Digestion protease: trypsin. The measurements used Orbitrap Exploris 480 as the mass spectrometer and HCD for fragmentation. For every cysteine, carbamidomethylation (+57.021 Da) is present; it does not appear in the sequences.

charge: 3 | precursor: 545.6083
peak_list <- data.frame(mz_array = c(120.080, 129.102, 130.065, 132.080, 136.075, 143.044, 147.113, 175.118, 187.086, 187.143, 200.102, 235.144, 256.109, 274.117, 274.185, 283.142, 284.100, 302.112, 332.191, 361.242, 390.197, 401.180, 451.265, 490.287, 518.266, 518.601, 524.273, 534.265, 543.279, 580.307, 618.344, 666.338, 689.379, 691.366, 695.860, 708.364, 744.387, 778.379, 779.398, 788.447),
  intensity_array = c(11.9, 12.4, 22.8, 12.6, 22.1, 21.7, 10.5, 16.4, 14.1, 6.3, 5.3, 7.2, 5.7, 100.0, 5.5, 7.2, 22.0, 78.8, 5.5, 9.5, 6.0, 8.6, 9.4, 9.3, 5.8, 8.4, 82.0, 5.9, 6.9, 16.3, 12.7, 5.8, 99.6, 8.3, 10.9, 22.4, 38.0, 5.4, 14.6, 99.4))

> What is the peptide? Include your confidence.
M(ox)PARPWTAQEYLR
Posterior probability: 0.99

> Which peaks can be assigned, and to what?
175.118 = y1, 451.265 = y3, 580.307 = y4, 708.364 = y5, 779.398 = y6, 695.860 = y11++, 744.387 = y12++, 691.366 = b6-CH4SO, 524.273 = prec-CH4SO+++, 136.075 = imm(Y)

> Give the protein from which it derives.
RNAi-Induced Longevity (ril-1, O17694), residues 40 to 52.

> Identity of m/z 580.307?
m/z 580.307 is identified as y4, representing the last 4 residues (EYLR), charge 1+.

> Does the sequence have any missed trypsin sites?
None were missed.

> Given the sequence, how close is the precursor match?
Theory gives m/z 545.6084; the error is then -0.3 ppm.